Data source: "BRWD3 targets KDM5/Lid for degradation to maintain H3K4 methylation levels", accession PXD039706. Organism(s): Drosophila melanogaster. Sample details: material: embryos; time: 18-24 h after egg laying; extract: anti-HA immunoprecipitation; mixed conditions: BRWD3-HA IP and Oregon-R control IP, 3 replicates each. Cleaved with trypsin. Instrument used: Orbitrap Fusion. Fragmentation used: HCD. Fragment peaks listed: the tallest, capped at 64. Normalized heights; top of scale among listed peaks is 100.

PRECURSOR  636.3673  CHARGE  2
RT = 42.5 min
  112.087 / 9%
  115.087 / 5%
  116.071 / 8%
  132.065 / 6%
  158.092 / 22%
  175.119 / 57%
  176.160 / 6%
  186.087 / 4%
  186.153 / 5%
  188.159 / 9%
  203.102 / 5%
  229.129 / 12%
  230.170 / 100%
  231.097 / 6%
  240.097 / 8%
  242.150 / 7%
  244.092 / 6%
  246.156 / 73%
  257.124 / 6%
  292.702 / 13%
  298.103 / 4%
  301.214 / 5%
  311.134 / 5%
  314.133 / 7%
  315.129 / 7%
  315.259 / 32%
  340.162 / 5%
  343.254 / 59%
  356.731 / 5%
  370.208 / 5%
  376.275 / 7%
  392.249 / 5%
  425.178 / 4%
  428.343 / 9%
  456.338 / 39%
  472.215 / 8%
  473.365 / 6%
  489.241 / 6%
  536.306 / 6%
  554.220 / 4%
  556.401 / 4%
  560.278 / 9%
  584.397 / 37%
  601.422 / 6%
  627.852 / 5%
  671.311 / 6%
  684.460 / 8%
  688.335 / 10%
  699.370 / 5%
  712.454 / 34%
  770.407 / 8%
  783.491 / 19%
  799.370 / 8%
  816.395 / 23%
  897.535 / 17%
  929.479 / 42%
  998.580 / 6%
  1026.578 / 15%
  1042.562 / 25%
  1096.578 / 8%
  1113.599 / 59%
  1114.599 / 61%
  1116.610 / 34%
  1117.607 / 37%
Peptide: [TMT6plex]-LIQQANEAR
Confidence: 99%
Modified residues: a TMT 6/10/11-plex tag on the N-terminus; Molecular formula: C51[13C]4H95N16[15N]O17; Mass error: +0.3 ppm; Share of listed intensity explained: 65%; Bond coverage: 8 of 8; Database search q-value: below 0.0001; Source protein: Glucosidase 2 subunit beta (GCS2beta, Q9VJD1); Residues: 387-395; Protein's organism: Drosophila melanogaster; Observed mass: 1270.720 Da; Residues whose order the peaks leave open: none
Fragment annotation:
* 112.087 = immonium R-NH3
* 158.092 = y1-NH3
* 175.119 = y1
* 186.087 = int. AN
* 229.129 = y2-NH3
* 230.170 = whole tag
* 242.150 = int. IQ
* 244.092 = int. NE
* 246.156 = y2
* 257.124 = int. QQ
* 315.129 = int. ANE
* 315.259 = a1
* 343.254 = b1
* 370.208 = int. IQQ
* 428.343 = a2
* 456.338 = b2
* 472.215 = y4-NH3
* 489.241 = y4
* 556.401 = a3
* 560.278 = y5
* 584.397 = b3
* 627.852 = precursor-NH3^2+
* 671.311 = y6-NH3
* 684.460 = a4
* 688.335 = y6
* 712.454 = b4
* 783.491 = b5
* 799.370 = y7-NH3
* 816.395 = y7
* 897.535 = b6
* 929.479 = y8
* 998.580 = a7
* 1026.578 = b7